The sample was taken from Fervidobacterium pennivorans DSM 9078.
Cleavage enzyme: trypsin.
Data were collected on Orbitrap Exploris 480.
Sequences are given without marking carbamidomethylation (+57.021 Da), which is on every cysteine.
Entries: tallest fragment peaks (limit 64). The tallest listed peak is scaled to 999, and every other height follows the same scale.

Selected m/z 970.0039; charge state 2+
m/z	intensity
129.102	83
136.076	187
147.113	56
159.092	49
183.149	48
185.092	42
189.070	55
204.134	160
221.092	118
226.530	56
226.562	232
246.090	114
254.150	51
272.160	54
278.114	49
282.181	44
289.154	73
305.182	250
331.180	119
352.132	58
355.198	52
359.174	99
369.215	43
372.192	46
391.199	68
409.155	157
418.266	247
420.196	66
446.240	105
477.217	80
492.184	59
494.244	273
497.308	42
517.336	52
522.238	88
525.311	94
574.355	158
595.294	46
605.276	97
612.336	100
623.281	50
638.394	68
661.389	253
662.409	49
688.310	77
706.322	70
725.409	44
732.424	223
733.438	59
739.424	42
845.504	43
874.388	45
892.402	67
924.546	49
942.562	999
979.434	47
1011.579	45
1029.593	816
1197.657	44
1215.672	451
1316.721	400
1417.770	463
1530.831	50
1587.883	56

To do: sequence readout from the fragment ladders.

The neutral mass of the precursor (m/z 970.0039, 2+) is 1937.993 Da.

The y ladder begins at 19.018 (water plus a proton) and is read from the C-terminus:
y1 147.113: +128.095 = K
y2 204.134: +57.021 = G
y3 305.182: +101.048 = T
y4 418.266: +113.084 = L/I
y5 517.336: +99.070 = V
y6 574.355: +57.019 = G
y7 661.389: +87.034 = S
y8 732.424: +71.035 = A
y9 845.504: +113.080 = L/I
y10 942.562: +97.058 = P
y11 1029.593: +87.031 = S
y12 1215.672: +186.079 = W
y13 1316.721: +101.049 = T
y14 1417.770: +101.049 = T
y16 1587.883: +170.113 = a gap that could be A + V, or G + L/I
Remaining mass between the last y ion and MH+: 351.12 = an open gap

Start at 1.007 (a proton) and follow the b series from the N-terminus:
b2 221.092: +220.085 = a gap that could be G + Y
b3 352.132: +131.040 = M
b4 409.155: +57.023 = G
b5 522.238: +113.083 = L/I
b6 623.281: +101.043 = T

From these steps alone: <220.085>MGLTTWSPLASGVLTGK. L is written for L/I.

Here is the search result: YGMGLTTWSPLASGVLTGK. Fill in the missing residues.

- YG: calculated 220.085, observed 220.085
Whole peptide: calculated 1937.992 Da, measured 1937.993.

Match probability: 0.99
Fragment matches: 147.11: y1 +K | 204.13: y2 +G | 305.18: y3 +T | 418.27: y4 +L | 517.34: y5 +V | 574.36: y6 +G | 661.39: y7 +S | 732.42: y8 +A | 845.50: y9 +L | 942.56: y10 +P | 1029.59: y11 +S | 1215.67: y12 +W | 1316.72: y13 +T | 1417.77: y14 +T | 1587.88: y16 +GL | 221.09: b2 +YG | 352.13: b3 +M | 409.16: b4 +G | 522.24: b5 +L | 623.28: b6 +T | 129.10: y1-18 | 924.55: y10-18 | 1011.58: y11-18 | 1197.66: y12-18 | 605.28: b6-18 | 706.32: b7-18 | 892.40: b8-18 | 979.43: b9-18 | 494.24: a5 | 595.29: a6 | 185.09: int. SP | 189.07: int. GM | 246.09: int. GMG | 254.15: int. GLT-18 | 272.16: int. GLT | 282.18: int. PLA | 359.17: int. GMGL | 369.22: int. SPLA | 136.08: Y immonium | 159.09: W immonium